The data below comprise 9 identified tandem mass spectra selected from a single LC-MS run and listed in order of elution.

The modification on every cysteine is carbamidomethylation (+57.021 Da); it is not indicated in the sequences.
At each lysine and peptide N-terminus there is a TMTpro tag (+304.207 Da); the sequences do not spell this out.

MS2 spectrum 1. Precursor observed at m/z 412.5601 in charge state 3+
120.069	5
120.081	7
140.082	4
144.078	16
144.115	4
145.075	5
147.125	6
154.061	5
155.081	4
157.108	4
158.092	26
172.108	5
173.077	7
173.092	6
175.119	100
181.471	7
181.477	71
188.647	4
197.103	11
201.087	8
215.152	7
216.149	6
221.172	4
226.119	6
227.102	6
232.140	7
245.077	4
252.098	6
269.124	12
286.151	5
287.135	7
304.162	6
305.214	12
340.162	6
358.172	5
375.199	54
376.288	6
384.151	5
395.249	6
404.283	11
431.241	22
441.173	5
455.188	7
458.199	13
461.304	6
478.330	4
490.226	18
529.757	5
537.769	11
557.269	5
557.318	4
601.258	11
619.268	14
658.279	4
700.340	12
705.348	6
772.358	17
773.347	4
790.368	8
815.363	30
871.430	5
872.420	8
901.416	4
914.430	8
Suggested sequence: VGREDAER (confident)
Formula: C44[13C]7H87N15[15N]2O18
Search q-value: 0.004
Protein match: Kinesin-like protein KIF1A (Kif1a, P33173)
Residues: 518-525
Order not shown by the fragments: none
Peak identities: 175.119 y1+, 304.162 y2+, 375.199 y3+, 490.226 y4+, 619.268 y5+, 404.283 b1+, 461.304 b2+, 431.241 b5++, 157.108 y1-H2O+, 158.092 y1-NH3+, 286.151 y2-H2O+, 287.135 y2-NH3+, 358.172 y3-NH3+, 601.258 y5-H2O+, 815.363 y7-NH3+, 376.288 a1+, 173.092 int(AE-CO), 201.087 int(AE), 245.077 int(ED), 458.199 int(GRED), 305.214 cleaved tag

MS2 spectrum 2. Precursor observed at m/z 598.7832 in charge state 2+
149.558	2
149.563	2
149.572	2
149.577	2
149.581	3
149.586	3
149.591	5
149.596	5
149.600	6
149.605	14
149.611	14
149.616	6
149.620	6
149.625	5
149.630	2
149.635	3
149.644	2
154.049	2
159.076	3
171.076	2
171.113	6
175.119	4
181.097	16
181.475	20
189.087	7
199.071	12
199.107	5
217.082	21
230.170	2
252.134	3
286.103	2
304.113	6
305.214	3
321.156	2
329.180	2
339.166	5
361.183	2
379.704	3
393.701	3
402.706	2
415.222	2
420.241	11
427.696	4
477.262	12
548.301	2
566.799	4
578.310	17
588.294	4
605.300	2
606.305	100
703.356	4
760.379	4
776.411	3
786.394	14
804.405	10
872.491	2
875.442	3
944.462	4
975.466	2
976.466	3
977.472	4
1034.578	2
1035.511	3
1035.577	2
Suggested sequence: DGEPTASES (confident)
Formula: C42[13C]7H78N10[15N]2O22
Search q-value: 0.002
Protein match: Rho guanine nucleotide exchange factor 2 (Arhgef2, Q60875)
Residues: 977-985
Order not shown by the fragments: S7-S9
Peak identities: 420.241 b1+, 477.262 b2+, 606.305 b3+, 703.356 b4+, 804.405 b5+, 875.442 b6+, 217.082 y2-H2O+, 304.113 y3-H2O+, 588.294 b3-H2O+, 786.394 b5-H2O+, 944.462 b7-H2O+, 578.310 a3+, 776.411 a5+, 159.076 int(AS), 171.113 int(PT-CO), 181.097 int(PT-H2O), 199.107 int(PT), 305.214 cleaved tag

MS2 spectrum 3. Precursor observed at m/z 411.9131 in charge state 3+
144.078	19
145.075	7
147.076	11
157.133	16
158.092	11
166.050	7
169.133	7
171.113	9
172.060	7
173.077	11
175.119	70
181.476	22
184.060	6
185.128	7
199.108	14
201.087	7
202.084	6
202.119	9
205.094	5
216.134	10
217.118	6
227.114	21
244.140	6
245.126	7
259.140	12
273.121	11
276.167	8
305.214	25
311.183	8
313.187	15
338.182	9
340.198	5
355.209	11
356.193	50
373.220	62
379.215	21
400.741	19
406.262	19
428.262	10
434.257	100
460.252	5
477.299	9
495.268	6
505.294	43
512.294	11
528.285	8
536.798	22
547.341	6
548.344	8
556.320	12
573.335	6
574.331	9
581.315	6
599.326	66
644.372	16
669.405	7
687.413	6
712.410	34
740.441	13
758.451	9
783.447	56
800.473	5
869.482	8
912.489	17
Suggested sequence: EALSRPTR (confident)
Formula: C46[13C]7H93N15[15N]2O16
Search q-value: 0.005
Protein match: Alpha-1-syntrophin (Snta1, Q61234)
Residues: 326-333
Order not shown by the fragments: L3-R5
Peak identities: 175.119 y1+, 276.167 y2+, 373.220 y3+, 800.473 y7+, 400.741 y7++, 434.257 b1+, 505.294 b2+, 158.092 y1-NH3+, 259.140 y2-NH3+, 355.209 y3-H2O+, 356.193 y3-NH3+, 512.294 y4-NH3+, 599.326 y5-NH3+, 712.410 y6-NH3+, 783.447 y7-NH3+, 406.262 a1+, 477.299 a2+, 157.133 int(AL-CO), 171.113 int(PT-CO), 185.128 int(AL), 199.108 int(PT), 244.140 int(SR), 428.262 int(ALSR), 305.214 cleaved tag

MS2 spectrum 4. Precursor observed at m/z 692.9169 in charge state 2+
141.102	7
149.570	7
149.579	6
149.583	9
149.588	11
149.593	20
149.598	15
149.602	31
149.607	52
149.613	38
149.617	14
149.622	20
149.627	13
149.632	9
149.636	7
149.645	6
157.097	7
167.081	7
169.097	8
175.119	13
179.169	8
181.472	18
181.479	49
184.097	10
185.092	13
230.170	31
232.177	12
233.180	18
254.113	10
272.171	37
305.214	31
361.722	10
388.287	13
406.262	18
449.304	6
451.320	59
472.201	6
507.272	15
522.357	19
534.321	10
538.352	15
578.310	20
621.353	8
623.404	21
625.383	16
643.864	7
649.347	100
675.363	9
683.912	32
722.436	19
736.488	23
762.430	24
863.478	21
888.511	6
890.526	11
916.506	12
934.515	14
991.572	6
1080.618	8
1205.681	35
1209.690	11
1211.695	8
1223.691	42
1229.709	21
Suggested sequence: TQDLTAK (confident)
Formula: C48[13C]14H107N11[15N]4O19
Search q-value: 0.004
Order not shown by the fragments: none
Peak identities: 451.320 y1+, 522.357 y2+, 623.404 y3+, 736.488 y4+, 406.262 b1+, 534.321 b2+, 649.347 b3+, 762.430 b4+, 863.478 b5+, 934.515 b6+, 916.506 b6-H2O+, 621.353 a3+, 683.912 precursor-H2O++, 305.214 cleaved tag

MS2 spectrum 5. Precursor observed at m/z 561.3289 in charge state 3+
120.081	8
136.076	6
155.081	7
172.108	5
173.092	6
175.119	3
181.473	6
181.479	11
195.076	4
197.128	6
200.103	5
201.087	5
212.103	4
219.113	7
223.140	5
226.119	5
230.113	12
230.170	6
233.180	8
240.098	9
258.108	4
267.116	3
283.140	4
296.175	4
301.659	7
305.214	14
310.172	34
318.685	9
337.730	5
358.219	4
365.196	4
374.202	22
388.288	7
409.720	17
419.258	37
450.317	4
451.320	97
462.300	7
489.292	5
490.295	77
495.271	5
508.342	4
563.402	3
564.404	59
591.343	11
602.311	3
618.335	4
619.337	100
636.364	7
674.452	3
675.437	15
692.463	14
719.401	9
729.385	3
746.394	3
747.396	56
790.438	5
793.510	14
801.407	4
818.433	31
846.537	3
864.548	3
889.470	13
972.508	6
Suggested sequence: NAEQAATQLK (confident)
Formula: C60[13C]14H126N16[15N]4O23
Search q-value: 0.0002
Order not shown by the fragments: none
Peak identities: 451.320 y1+, 564.404 y2+, 692.463 y3+, 793.510 y4+, 864.548 y5+, 419.258 b1+, 490.295 b2+, 619.337 b3+, 747.396 b4+, 818.433 b5+, 889.470 b6+, 674.452 y3-H2O+, 675.437 y3-NH3+, 846.537 y5-H2O+, 602.311 b3-NH3+, 729.385 b4-H2O+, 801.407 b5-NH3+, 972.508 b7-H2O+, 462.300 a2+, 591.343 a3+, 719.401 a4+, 790.438 a5+, 155.081 int(AT-H2O), 172.108 int(QA-CO), 173.092 int(AT), 200.103 int(QA), 201.087 int(AE), 212.103 int(TQ-H2O), 230.113 int(TQ), 240.098 int(EQ-H2O), 258.108 int(EQ), 305.214 cleaved tag

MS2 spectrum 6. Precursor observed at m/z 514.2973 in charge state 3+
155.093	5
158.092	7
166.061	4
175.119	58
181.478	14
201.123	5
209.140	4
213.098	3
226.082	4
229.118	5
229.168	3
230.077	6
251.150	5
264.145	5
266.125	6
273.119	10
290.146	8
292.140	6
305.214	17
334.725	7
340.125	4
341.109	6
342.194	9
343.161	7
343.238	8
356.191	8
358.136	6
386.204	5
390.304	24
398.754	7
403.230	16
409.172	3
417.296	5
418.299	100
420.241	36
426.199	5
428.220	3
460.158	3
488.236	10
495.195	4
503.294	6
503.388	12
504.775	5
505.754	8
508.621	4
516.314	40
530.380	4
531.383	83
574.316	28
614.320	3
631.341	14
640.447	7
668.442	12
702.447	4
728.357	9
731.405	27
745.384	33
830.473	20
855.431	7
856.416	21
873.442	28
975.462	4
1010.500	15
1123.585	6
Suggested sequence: LIHQNDIIDR (confident)
Formula: C61[13C]7H114N18[15N]2O20
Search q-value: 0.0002
Protein match: Cytosolic carboxypeptidase 1 (Agtpbp1, Q641K1)
Residues: 674-683
Order not shown by the fragments: none
Peak identities: 175.119 y1+, 290.146 y2+, 403.230 y3+, 516.314 y4+, 631.341 y5+, 745.384 y6+, 873.442 y7+, 1010.500 y8+, 505.754 y8++, 1123.585 y9+, 418.299 b1+, 531.383 b2+, 668.442 b3+, 334.725 b3++, 398.754 b4++, 158.092 y1-NH3+, 273.119 y2-NH3+, 386.204 y3-NH3+, 614.320 y5-NH3+, 728.357 y6-NH3+, 855.431 y7-H2O+, 856.416 y7-NH3+, 428.220 y7-H2O++, 504.775 b6-NH3++, 390.304 a1+, 503.388 a2+, 640.447 a3+, 508.621 precursor-NH3+++, 201.123 int(DI-CO), 229.118 int(DI), 230.077 int(ND), 251.150 int(IH), 266.125 int(HQ), 343.161 int(NDI), 358.136 int(QND), 495.195 int(HQND), 305.214 cleaved tag

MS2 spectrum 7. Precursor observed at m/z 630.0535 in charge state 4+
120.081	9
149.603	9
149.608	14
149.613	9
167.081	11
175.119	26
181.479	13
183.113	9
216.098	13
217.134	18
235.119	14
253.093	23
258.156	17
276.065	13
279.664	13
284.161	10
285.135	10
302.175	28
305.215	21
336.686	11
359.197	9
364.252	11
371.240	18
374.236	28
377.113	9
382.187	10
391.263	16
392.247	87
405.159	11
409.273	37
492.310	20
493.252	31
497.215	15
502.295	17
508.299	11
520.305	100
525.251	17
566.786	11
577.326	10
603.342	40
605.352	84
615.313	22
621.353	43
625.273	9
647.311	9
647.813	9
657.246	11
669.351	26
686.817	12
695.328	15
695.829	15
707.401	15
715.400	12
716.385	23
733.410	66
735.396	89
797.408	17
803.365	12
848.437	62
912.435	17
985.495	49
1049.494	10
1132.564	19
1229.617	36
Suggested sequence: SQTNLTDCPFHDQPHLM[Oxidation]R (confident)
Formula: C100[13C]7H166N30[15N]2O34S2
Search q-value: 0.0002
Protein match: Cystatin-C (Cst3, P21460)
Residues: 96-113
Order not shown by the fragments: L5-C8, P9-F10, P14-M17
Peak identities: 175.119 y1+, 669.351 y5+, 797.408 y6+, 912.435 y7+, 1049.494 y8+, 525.251 y8++, 647.311 y10++, 392.247 b1+, 520.305 b2+, 621.353 b3+, 735.396 b4+, 258.156 y2-CH4SO+, 371.240 y3-CH4SO+, 508.299 y4-CH4SO+, 605.352 y5-CH4SO+, 733.410 y6-CH4SO+, 848.437 y7-CH4SO+, 985.495 y8-CH4SO+, 493.252 y8-CH4SO++, 1132.564 y9-CH4SO+, 1229.617 y10-CH4SO+, 615.313 y10-CH4SO++, 502.295 b2-H2O+, 603.342 b3-H2O+, 364.252 a1+, 492.310 a2+, 707.401 a4+, 377.113 int(TDC), 382.187 int(PFH), 405.159 int(CPF), 497.215 int(PFHD), 625.273 int(PFHDQ), 120.081 imm F, 305.215 cleaved tag, 647.813 y10++ iso1

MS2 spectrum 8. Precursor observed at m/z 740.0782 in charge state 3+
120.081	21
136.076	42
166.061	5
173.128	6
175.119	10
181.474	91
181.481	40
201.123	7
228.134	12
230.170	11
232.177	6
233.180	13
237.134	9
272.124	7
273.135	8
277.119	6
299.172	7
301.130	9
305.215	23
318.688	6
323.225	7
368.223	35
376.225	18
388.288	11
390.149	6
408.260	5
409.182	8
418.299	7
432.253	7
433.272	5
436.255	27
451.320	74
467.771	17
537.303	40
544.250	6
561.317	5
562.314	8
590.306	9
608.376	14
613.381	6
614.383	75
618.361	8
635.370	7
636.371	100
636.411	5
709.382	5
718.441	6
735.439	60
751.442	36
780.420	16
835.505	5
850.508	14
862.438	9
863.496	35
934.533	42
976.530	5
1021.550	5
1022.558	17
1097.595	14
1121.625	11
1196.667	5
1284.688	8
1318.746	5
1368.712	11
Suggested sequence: MTVVQAYVGDVHYK (confident)
Formula: C89[13C]14H162N20[15N]4O27S
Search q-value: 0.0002
Order not shown by the fragments: G9-D10
Peak identities: 451.320 y1+, 614.383 y2+, 751.442 y3+, 376.225 y3++, 850.508 y4+, 1022.558 y6+, 1121.625 y7+, 561.317 y7++, 1284.688 y8+, 436.255 b1+, 537.303 b2+, 636.371 b3+, 735.439 b4+, 863.496 b5+, 934.533 b6+, 1097.595 b7+, 1196.667 b8+, 1368.712 b10+, 618.361 b3-H2O+, 408.260 a1+, 608.376 a3+, 835.505 a5+, 173.128 int(TV-CO), 201.123 int(TV), 228.134 int(VQ), 237.134 int(VH), 272.124 int(VGD), 273.135 int(HY-CO), 299.172 int(VQA), 301.130 int(HY), 409.182 int(GDVH), 136.076 imm Y, 305.215 cleaved tag

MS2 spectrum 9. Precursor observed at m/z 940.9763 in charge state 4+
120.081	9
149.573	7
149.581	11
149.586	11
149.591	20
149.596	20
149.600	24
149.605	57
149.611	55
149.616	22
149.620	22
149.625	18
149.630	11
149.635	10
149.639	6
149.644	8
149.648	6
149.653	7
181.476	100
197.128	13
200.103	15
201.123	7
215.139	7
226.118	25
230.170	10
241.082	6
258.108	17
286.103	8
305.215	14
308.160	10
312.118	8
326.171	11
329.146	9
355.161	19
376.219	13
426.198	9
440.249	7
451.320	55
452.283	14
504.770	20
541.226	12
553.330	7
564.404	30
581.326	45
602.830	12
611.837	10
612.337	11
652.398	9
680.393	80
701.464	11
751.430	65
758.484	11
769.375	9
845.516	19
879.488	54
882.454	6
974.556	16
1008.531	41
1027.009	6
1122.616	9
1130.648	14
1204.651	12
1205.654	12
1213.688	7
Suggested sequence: FEVAQELTLSSEAPQEADSFM[Oxidation]GVESGHIK (probable)
Formula: C152[13C]14H260N36[15N]4O56S
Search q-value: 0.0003
Protein match: Microtubule-associated protein 2 (Map2, P20357)
Residues: 1078-1106
Order not shown by the fragments: L7-M21, G22-V23
Peak identities: 451.320 y1+, 564.404 y2+, 701.464 y3+, 758.484 y4+, 845.516 y5+, 974.556 y6+, 1130.648 y8+, 452.283 b1+, 581.326 b2+, 680.393 b3+, 751.430 b4+, 879.488 b5+, 1008.531 b6+, 1213.688 y9-CH4SO+, 1204.651 b8-H2O+, 553.330 a2+, 652.398 a3+, 197.128 int(LT-H2O), 200.103 int(AQ), 201.123 int(LS), 215.139 int(LT), 226.118 int(PQ), 258.108 int(QE), 329.146 int(AQE), 355.161 int(PQE), 426.198 int(EAPQ), 541.226 int(PQEAD), 120.081 imm F, 305.215 cleaved tag, 1205.654 b8-H2O+ iso1

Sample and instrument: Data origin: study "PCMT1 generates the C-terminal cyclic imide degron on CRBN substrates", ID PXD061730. Species in the dataset: Homo sapiens and Mus musculus. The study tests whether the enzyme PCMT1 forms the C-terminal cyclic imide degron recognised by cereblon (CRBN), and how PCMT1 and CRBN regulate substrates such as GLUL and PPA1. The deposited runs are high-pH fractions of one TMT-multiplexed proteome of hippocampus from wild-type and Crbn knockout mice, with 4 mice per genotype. Sample conditions: run type: fraction series; material: hippocampus; tmt channels: wild type and Crbn knockout mice (4 each); fraction: 4. Proteins were cut into peptides with trypsin. Fragment spectra were generated by HCD and measured on Orbitrap Eclipse.